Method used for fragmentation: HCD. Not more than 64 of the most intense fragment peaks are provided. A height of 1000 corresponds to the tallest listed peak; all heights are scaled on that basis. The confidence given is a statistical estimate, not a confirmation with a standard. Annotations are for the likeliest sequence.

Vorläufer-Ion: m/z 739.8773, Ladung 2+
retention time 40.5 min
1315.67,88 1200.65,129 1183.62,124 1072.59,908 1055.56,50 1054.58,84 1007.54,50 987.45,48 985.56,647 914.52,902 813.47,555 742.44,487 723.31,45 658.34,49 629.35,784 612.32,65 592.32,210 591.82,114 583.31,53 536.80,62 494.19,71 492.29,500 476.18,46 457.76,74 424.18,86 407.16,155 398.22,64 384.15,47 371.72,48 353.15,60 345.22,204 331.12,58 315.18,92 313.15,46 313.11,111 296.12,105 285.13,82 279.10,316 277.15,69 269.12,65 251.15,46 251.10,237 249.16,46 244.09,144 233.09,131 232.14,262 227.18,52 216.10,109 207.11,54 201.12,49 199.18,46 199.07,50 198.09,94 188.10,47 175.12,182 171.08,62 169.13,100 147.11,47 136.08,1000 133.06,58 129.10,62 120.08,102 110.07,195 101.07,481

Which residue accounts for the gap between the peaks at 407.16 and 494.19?
Peak-to-peak difference 87.03; matches serine (S), residue mass 87.03.

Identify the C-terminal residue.
Arginine (R).

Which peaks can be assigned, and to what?
175.12 y1+, 232.14 y2+, 345.22 y3+, 492.29 y4+, 629.35 y5+, 742.44 y6+, 371.72 y6++, 813.47 y7+, 914.52 y8+, 457.76 y8++, 985.56 y9+, 1072.59 y10+, 536.80 y10++, 1200.65 y11+, 1315.67 y12+, 658.34 y12++, 279.10 b2+, 407.16 b3+, 494.19 b4+, 987.45 b9+, 612.32 y5-NH3+, 1054.58 y10-H2O+, 1055.56 y10-NH3+, 1183.62 y11-NH3+, 591.82 y11-H2O++, 592.32 y11-NH3++, 476.18 b4-H2O+, 251.10 a2+, 188.10 int. QS-CO, 198.09 int. QS-H2O, 216.10 int. QS, 244.09 int. DQ, 251.15 int. LH, 285.13 int. HF, 313.11 int. DQS-H2O, 331.12 int. DQS, 398.22 int. LHF, 101.07 Q immonium, 110.07 H immonium, 120.08 F immonium, 136.08 Y immonium

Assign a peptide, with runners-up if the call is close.
YDQSATALHFLGR (99%)